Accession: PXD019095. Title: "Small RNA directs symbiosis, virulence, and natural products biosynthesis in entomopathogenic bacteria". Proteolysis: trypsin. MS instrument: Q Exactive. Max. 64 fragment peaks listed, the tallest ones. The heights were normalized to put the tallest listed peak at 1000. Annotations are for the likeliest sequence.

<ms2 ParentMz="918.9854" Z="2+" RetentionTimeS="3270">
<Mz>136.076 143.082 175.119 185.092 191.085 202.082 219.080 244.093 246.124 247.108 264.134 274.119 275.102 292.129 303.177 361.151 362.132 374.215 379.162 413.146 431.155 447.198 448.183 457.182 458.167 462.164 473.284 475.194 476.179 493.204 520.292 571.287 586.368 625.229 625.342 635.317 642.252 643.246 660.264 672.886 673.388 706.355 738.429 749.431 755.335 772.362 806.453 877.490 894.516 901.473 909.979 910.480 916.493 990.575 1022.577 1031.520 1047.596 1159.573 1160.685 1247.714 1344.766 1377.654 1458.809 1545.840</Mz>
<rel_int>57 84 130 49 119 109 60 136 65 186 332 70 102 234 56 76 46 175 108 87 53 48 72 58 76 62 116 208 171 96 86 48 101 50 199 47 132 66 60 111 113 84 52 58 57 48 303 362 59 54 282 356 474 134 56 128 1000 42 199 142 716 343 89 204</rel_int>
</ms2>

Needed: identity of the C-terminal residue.
Residue: arginine (R).

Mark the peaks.
136.076,Imm-Y
175.119,y1
185.092,internal PS
202.082,internal SN
264.134,a2
274.119,b2-H2O
275.102,b2-NH3
292.129,b2
303.177,y2
361.151,b3-H2O
362.132,b3-NH3
374.215,y3
379.162,b3
473.284,y4
475.194,b4-H2O
476.179,b4-NH3
493.204,b4
586.368,y5
660.264,b6-NH3
672.886,y13^2+
673.388,y13^2+ isotope
749.431,y6
772.362,b7-H2O
806.453,y7
877.490,y8
909.979,p-H2O^2+
910.480,p-NH3^2+
990.575,y9
1031.520,b10
1047.596,y10
1160.685,y11
1247.714,y12
1344.766,y13
1458.809,y14
1545.840,y15

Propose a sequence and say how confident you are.
QYSNPSIGLAGYIVAQR
Posterior probability: 99%

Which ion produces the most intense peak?
m/z: 1047.596 | Ion: y10 | Description: the last 10 residues (GLAGYIVAQR), charge 1+

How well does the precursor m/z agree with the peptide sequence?
Computed m/z 918.9838, giving +1.8 ppm error.